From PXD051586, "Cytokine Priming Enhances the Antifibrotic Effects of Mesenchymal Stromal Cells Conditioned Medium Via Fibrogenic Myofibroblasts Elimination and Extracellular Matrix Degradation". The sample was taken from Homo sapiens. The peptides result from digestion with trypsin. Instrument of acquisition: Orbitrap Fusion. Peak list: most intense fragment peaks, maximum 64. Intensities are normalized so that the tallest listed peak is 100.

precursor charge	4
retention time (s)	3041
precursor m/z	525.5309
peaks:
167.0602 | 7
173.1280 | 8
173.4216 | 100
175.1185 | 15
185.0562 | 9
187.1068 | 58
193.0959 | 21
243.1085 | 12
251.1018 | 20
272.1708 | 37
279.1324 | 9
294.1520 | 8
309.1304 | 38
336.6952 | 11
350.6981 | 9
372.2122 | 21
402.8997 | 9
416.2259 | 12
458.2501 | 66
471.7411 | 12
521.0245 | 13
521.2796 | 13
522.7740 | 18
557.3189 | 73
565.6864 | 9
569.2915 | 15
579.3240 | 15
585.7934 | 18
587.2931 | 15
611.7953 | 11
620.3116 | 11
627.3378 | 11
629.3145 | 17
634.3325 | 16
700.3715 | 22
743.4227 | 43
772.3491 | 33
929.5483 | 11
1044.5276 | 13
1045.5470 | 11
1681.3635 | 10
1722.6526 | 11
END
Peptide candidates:
#1 GYKHTLNQIDSVK[Carboxymethyl]VWPR (moderate)
Precursor neutral mass: 2098.094 Da
Ions assigned: 175.1185 y1, 187.1068 SV internal, 193.0959 a2, 243.1085 NQ internal, 272.1708 y2, 294.1520 b5²⁺, 350.6981 b6²⁺, 372.2122 y5²⁺, 458.2501 y3, 471.7411 b8²⁺, 521.0245 precursor-H2O⁴⁺, 521.2796 precursor-NH3⁴⁺, 522.7740 y8²⁺, 557.3189 y4, 569.2915 b5-H2O, 579.3240 y9²⁺, 585.7934 b10²⁺, 587.2931 b5, 620.3116 b11-H2O²⁺, 629.3145 b11²⁺, 634.3325 y10-H2O²⁺, 700.3715 b6, 743.4227 y5, 1044.5276 y8